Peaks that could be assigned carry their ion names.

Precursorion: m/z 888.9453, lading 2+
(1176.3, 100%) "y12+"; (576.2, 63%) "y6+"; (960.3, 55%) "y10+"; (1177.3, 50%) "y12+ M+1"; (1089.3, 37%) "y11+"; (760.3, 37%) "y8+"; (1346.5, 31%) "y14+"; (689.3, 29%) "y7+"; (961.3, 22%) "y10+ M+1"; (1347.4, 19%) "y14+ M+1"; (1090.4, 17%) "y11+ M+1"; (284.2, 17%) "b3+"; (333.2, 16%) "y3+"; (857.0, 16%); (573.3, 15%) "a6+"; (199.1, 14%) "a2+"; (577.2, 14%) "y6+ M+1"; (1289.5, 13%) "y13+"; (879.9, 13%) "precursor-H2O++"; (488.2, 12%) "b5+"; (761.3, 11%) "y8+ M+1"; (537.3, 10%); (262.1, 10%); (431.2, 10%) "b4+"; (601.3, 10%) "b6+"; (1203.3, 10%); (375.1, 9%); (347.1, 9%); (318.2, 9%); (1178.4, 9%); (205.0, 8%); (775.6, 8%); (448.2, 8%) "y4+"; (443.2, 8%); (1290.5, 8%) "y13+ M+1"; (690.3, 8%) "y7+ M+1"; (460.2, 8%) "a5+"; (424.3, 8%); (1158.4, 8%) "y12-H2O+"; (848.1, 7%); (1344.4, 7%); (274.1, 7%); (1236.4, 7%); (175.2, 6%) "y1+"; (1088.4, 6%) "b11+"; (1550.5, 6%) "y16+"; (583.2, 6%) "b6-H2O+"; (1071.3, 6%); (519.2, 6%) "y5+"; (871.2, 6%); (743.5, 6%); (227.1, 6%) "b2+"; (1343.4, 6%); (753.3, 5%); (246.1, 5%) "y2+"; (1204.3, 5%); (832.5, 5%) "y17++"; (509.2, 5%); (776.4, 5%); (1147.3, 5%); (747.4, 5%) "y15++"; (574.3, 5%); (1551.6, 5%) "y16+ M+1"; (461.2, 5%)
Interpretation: LLGM(ox)GLSEAEAIGADSAR (0.99)
Mods: oxidation on M4; Molecular formula: C73H125N21O28S; Theoretical neutral mass: 1775.8724 Da; Precursor error: +2.1 ppm; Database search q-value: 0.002; Source protein: PIH1 domain-containing protein 1 (PIH1D1, Q9NWS0); Residues: 6-23; Protein's organism: Homo sapiens; Measured neutral mass: 1775.876 Da

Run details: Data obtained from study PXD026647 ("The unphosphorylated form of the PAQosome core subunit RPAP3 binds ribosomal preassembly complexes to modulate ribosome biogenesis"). Sample origin: Homo sapiens. Sample conditions: strain: HEK293T; material: cells; extract: anti-FLAG affinity purification. Protease: trypsin. Measurements were performed with Orbitrap Fusion as the instrument. Low-resolution MS/MS; allow 0.5 m/z on fragment masses.